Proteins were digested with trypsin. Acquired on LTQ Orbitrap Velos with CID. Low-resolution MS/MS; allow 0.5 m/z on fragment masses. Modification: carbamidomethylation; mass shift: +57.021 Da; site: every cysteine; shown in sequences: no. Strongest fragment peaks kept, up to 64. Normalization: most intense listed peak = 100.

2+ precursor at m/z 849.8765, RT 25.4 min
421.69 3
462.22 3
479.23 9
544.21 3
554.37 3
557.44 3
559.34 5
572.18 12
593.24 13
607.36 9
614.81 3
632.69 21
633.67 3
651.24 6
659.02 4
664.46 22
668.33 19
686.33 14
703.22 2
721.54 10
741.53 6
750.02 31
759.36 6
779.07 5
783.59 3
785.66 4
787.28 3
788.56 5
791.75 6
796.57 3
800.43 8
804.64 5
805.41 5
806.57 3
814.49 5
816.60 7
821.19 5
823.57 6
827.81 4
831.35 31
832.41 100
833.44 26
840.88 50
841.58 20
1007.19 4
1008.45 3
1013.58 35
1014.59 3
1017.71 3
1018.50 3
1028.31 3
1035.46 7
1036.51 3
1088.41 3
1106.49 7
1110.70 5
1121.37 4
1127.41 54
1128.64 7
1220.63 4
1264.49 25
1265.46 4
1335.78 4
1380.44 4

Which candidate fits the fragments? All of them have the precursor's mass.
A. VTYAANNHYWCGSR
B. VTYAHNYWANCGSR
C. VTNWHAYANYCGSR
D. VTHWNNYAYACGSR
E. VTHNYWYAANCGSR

B, peptide VTYAHNYWANCGSR.

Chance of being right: 99%
Peak assignments: 479.23: y4+ | 593.24: y5+ | 664.46: y6+ | 1013.58: y8+ | 1127.41: y9+ | 1264.49: y10+ | 632.69: y10++ | 750.02: y12++ | 800.43: y13++ | 572.18: b5+ | 686.33: b6+ | 1035.46: b8+ | 1106.49: b9+ | 1220.63: b10+ | 1380.44: b11+ | 462.22: y4-NH3+ | 668.33: b6-H2O+ | 831.35: b7-H2O+ | 1088.41: b9-H2O+ | 544.21: a5+ | 832.41: b7-NH3+ or y7-H2O+ | 840.88: precursor-H2O++ | 1014.59: y8+ iso1 | 1036.51: b8+ iso1 | 1265.46: y10+ iso1